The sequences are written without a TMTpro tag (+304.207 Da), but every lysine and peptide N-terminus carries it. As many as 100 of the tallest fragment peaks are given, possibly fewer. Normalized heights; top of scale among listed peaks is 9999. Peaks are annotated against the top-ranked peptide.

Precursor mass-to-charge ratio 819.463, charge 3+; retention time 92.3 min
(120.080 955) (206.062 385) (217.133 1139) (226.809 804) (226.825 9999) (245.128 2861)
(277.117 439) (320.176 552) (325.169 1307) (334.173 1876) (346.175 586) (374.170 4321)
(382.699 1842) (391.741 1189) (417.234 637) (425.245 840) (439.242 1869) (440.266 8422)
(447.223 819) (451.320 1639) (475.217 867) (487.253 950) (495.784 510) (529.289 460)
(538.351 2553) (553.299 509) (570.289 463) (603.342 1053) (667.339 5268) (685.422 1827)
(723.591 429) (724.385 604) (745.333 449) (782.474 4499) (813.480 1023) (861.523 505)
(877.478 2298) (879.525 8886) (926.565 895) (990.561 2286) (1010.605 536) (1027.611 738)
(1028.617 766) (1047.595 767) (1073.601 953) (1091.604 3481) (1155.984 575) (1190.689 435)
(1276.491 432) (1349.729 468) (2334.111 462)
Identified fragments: 451.320: y1+ +K, 538.351: y2+ +S, 685.422: y3+ +F, 782.474: y4+ +P, 391.741: y4++, 879.525: y5+ +P, 440.266: y5++, 553.299: b2+ +M[+15.9949]T, 667.339: b3+ +N, 877.478: b5+ +PL, 990.561: b6+ +L, 1091.604: b7+ +T, 861.523: y5-H2O+, 603.342: b3-CH4SO+, 813.480: b5-CH4SO+, 926.565: b6-CH4SO+, 1027.611: b7-CH4SO+, 1073.601: b7-H2O+, 217.133: internal PF-CO, 245.128: internal PF, 277.117: internal FE, 346.175: internal TPF, 374.170: internal PFE, 475.217: internal TPFE, 487.253: internal PFEL, 120.080: immonium F, 1028.617: b7-CH4SO+ iso1
Possible peptides:
1. M[+15.9949]TNPLLTPFELPPFSK [near certain]
PTMs: oxidation on M1
Chemical formula: C103[13C]14H184N20[15N]4O30S
Calculated mass: 2455.3682 Da
Share of listed intensity explained: 69%
Order not shown by the fragments: M1-T2, P4-L5, P8-L11

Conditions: The digest was prepared with trypsin. Instrument of acquisition: Orbitrap Fusion Lumos.